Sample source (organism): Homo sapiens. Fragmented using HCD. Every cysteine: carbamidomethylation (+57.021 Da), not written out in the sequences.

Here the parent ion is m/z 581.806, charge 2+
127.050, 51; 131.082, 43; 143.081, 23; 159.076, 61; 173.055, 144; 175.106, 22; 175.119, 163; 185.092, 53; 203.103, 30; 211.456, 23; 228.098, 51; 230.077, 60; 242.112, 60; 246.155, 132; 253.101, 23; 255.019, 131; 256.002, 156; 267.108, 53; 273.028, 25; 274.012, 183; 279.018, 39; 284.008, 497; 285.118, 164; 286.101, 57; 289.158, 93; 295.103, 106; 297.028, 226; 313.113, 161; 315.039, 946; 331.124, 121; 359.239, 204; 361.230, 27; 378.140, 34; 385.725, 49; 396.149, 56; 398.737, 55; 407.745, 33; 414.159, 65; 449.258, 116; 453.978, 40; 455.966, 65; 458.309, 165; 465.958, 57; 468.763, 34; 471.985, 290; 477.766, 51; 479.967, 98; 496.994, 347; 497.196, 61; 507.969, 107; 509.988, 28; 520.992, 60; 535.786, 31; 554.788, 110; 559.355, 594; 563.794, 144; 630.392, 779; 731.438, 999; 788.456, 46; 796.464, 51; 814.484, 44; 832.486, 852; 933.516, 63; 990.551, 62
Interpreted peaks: 175.119 y1 +R, 246.155 y2 +A, 359.239 y3 +L, 458.309 y4 +V, 559.355 y5 +T, 630.392 y6 +A, 731.438 y7 +T, 832.486 y8 +T, 990.551 y10 +GT, 173.055 b2 +GD, 230.077 b3 +G, 331.124 b4 +T, 814.484 y8-H2O, 407.745 y8-H2O^2, 313.113 b4-H2O, 414.159 b5-H2O, 131.082 int(GT-CO), 159.076 int(GT), 175.106 int(TT-CO), 185.092 int(TT-H2O), 203.103 int(TT)
First choice: GDGTTTATVLAR (very strong)
Mods: none | Calculated monoisotopic mass: 1161.5990 Da | Explained intensity: 49% | Protein: 60 kDa heat shock protein, mitochondrial (HSPD1, P10809) | Position in protein: 110-121 | Taxon: Homo sapiens | Order taken from the database: G1-D2